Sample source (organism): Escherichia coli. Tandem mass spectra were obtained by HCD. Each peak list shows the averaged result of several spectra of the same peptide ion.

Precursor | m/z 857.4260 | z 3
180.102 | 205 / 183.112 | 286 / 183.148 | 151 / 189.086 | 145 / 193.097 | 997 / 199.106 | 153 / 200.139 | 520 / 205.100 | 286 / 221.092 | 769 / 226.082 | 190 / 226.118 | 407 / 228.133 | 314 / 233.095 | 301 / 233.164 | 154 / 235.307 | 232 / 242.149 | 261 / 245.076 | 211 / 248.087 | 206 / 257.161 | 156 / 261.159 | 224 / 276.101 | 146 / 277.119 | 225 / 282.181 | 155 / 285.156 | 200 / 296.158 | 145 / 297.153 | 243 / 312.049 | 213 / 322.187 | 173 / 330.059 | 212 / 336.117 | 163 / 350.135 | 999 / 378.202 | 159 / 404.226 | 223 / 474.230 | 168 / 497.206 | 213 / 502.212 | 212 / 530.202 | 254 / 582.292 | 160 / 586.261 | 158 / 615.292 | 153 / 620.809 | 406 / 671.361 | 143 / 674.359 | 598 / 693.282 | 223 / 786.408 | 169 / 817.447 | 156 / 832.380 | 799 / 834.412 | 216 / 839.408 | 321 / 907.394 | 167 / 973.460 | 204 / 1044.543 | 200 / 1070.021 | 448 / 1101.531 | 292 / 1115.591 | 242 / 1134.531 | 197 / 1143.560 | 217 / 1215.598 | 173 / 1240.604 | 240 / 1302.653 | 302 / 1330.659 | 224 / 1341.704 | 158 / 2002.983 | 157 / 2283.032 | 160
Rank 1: FGGGLPYRPNPSSPPTIPTENESR - 0.60
Peak assignments:
832.38  y(7)
1070.02  y(19)++
620.81  y(11)++
1302.65  a(13)
205.10  b(2)
1240.60  y(11)
1330.66  b(13)
1143.56  y(10)